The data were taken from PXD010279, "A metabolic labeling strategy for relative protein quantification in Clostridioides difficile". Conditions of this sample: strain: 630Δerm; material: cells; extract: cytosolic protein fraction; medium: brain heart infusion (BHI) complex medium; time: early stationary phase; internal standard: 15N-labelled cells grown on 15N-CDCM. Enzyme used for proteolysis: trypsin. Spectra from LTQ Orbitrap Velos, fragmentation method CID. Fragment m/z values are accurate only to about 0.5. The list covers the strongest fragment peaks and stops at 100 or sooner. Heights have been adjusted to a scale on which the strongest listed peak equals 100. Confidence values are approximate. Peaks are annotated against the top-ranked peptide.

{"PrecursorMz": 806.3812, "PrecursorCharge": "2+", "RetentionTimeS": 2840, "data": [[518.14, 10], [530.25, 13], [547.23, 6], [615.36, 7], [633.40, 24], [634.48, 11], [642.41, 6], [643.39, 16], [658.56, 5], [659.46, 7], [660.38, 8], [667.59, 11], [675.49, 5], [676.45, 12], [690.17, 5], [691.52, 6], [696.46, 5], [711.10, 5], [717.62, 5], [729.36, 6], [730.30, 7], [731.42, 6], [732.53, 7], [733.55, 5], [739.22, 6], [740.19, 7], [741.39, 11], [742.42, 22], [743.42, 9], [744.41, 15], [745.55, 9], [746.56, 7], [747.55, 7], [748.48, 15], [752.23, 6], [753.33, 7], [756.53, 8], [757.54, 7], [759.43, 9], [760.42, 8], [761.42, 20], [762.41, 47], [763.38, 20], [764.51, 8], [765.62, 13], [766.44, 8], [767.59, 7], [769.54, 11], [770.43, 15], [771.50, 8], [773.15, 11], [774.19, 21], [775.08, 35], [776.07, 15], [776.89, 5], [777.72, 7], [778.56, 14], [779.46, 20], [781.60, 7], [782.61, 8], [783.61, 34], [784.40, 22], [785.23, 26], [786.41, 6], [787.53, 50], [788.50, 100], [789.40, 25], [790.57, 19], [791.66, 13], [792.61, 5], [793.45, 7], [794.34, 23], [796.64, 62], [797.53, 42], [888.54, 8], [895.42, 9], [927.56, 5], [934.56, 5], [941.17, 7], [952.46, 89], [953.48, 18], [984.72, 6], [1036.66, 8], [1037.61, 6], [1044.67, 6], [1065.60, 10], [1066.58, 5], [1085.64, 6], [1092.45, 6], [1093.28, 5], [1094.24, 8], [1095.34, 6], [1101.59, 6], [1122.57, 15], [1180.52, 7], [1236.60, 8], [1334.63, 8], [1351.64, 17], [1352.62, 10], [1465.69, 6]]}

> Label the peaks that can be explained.
518.14 [y4], 748.48 [y6], 895.42 [y7], 952.46 [y8], 1065.60 [y9], 1122.57 [y10], 1236.60 [y11], 1351.64 [y12], 676.45 [y12++], 547.23 [b5], 660.38 [b6], 1465.69 [b13], 730.30 [y6-H2O], 934.56 [y8-H2O], 530.25 [b5-NH3], 642.41 [b6-H2O], 643.39 [b6-NH3], 953.48 [y8 M+1]

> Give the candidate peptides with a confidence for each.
{"FIDNGIGM(ox)TEEEIK": "99%"}

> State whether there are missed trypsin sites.
No, none.

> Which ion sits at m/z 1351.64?
Assignment for m/z 1351.64: y12, i.e. the last 12 residues (DNGIGMTEEEIK), charge 1+.

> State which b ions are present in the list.
b5, b6 and b13.

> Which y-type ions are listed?
y4, y6, y7, y8, y9, y10, y11 and y12.